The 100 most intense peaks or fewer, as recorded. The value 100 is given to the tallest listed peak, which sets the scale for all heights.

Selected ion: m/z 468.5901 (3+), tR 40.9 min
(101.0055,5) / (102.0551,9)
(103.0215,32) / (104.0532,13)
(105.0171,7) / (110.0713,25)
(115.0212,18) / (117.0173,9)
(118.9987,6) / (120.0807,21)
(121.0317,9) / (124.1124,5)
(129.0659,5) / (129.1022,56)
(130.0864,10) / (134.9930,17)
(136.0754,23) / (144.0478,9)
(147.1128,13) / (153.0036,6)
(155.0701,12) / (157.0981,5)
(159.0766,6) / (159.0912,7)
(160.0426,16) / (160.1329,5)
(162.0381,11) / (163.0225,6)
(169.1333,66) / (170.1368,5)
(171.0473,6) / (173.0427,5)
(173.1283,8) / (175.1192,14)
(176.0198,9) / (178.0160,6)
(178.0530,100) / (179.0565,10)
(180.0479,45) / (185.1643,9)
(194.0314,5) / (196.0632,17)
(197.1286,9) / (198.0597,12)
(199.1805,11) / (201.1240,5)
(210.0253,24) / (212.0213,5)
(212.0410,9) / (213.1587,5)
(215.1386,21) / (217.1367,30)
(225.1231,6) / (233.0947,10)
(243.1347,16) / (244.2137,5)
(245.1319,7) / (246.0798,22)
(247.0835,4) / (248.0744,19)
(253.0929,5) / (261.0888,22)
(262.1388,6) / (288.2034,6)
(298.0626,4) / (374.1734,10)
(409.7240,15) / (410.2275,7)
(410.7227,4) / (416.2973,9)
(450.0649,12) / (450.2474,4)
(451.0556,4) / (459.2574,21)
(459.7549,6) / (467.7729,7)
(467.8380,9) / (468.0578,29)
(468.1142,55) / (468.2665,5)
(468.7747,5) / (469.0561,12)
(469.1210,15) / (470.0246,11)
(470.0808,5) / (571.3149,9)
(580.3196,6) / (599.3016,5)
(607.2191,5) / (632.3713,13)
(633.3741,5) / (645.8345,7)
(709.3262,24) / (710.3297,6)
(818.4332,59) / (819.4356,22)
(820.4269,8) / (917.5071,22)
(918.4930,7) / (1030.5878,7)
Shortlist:
#1 LMELVGESEKLR (prob. 99%)
Modified residues: none
Calculated mass: 1402.7490 Da
Mass error: -0.4 ppm
Intensity explained: 22%
Observed mass: 1402.748 Da
Marked peaks:
818.43,y(7)
217.14,a(2)
917.51,y(8)
819.44,y(7) isotope
459.26,y(8)(2+)
409.72,y(7)(2+)
175.12,y(1)
104.05,imm(M)
632.37,y(5)
374.17,b(3)
102.06,imm(E)
571.31,y(10)-H2O(2+)
416.30,y(3)
410.23,y(7)(2+) isotope
245.13,b(2)
1030.59,y(9)
645.83,y(11)(2+)
288.20,y(2)
580.32,y(10)(2+)
459.75,y(8)(2+) isotope
633.37,y(5) isotope
450.25,y(8)-H2O(2+)

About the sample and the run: Sample source (organism): Arabidopsis thaliana. Recorded for this sample: strain: Col-0; material: seedlings; time: 2 weeks old. Digest: trypsin. Fragment spectra were generated by HCD and measured on Q Exactive.